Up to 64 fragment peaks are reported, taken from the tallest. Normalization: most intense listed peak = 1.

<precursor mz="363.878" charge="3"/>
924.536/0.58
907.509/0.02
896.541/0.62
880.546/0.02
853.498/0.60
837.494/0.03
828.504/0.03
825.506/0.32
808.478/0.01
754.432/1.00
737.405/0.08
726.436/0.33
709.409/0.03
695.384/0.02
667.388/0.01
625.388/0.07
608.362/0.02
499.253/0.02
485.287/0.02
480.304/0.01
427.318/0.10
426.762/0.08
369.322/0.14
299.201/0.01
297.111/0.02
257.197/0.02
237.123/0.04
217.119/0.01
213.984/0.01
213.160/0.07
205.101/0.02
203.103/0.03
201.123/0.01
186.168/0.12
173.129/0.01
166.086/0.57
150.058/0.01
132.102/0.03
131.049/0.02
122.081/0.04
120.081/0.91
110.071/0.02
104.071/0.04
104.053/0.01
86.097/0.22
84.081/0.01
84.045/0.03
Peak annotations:
ion	m/z
b6	754.432
F immonium	120.081
a8	896.541
b7	853.498
b8	924.536
y1	166.086
a6	726.436
a7	825.506
L/I immonium	86.097
b6-NH3	737.405
b5	625.388
y2	237.123
E-H2O immonium	84.045
b5-NH3	608.362
b8-NH3	907.509
b4-NH3	480.304
Candidate sequences:
* RARLQEVAF (50%)
* LRRAQEVAF (45%)

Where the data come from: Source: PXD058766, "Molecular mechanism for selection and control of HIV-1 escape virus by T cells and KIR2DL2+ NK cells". The study covers Homo sapiens and Human immunodeficiency virus 1. The sample: strain: CD4.221-C*12:02; material: B lymphoblastoid cells; treatment: HIV-1 NL4-3 PolV472A infection; genotype: virus Pol V472A mutant; time: 3 days post infection; extract: HLA class I peptides (W6/32 immunoprecipitation); fraction: even fraction pool. A protease was not used on the sample before the peptides were measured. Data acquired on Q Exactive HF.